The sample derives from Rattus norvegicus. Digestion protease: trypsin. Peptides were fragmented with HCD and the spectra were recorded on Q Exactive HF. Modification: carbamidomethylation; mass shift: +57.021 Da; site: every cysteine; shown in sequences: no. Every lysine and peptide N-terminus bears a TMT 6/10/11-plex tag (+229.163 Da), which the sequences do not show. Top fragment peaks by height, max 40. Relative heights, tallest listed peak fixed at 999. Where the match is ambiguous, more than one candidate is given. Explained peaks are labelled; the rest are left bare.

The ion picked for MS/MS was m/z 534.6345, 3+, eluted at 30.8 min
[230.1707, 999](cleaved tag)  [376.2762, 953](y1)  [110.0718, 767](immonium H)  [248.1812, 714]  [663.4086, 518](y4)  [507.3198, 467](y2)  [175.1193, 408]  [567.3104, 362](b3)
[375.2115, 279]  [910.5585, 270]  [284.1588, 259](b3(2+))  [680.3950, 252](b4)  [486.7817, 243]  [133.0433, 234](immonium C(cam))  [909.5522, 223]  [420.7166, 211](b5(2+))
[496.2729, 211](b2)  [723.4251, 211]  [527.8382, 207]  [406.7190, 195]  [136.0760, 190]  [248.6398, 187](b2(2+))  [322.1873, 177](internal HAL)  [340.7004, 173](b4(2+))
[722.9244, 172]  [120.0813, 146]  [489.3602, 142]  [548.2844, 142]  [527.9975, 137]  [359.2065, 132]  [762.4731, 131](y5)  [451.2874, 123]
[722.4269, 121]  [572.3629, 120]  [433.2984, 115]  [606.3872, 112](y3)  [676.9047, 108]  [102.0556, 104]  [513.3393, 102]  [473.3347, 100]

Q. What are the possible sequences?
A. Q(deam)HALCVGVMK
Probability: 0.99

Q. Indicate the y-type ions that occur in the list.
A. y1, y2, y3, y4 and y5.